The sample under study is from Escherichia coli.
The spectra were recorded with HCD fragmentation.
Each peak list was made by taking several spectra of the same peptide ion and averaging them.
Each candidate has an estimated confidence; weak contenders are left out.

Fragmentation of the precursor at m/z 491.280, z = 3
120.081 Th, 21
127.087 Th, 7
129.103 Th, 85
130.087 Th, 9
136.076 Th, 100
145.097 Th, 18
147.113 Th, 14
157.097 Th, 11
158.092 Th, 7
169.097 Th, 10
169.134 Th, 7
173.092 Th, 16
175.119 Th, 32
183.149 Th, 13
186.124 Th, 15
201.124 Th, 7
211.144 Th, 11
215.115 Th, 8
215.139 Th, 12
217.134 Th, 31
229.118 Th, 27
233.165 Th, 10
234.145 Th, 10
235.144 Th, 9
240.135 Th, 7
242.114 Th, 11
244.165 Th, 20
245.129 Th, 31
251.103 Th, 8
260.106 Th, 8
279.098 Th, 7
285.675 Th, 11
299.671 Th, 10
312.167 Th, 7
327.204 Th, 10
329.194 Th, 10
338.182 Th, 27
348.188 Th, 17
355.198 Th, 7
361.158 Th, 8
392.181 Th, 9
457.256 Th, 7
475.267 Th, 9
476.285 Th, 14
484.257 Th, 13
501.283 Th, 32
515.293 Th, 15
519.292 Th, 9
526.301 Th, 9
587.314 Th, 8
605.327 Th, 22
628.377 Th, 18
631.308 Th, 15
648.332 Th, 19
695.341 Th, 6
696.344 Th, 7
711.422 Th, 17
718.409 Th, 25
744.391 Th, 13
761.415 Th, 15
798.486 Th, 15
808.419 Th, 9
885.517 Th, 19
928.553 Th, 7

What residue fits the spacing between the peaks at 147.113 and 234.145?
The residue matching the gap of 87.032 is serine (S), residue mass 87.032.

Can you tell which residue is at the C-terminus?
K, that is, lysine.

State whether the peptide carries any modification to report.
Yes, the following: carbamylation on K10.

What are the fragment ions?
| m/z | ion |
|---|---|
| 147.113 | y1 |
| 234.145 | y2 |
| 348.188 | y3 |
| 519.292 | y4 |
| 648.332 | y5 |
| 761.415 | y6 |
| 186.124 | b2 |
| 501.283 | b5 |
| 299.671 | b6++ |
| 711.422 | b7 |
| 129.103 | y1-H2O |
| 130.087 | y1-NH3 |
| 631.308 | y5-NH3 |
| 744.391 | y6-NH3 |
| 169.097 | b2-NH3 |
| 484.257 | b5-NH3 |
| 526.301 | internal PFAPL |
| 120.081 | imm F |

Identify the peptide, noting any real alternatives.
GKPFAPLLEK(+43.01)NSK 0.98

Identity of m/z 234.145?
m/z 234.145 = y2; the last 2 residues (SK), charge 1+.

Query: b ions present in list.
b2, b5, b6 and b7.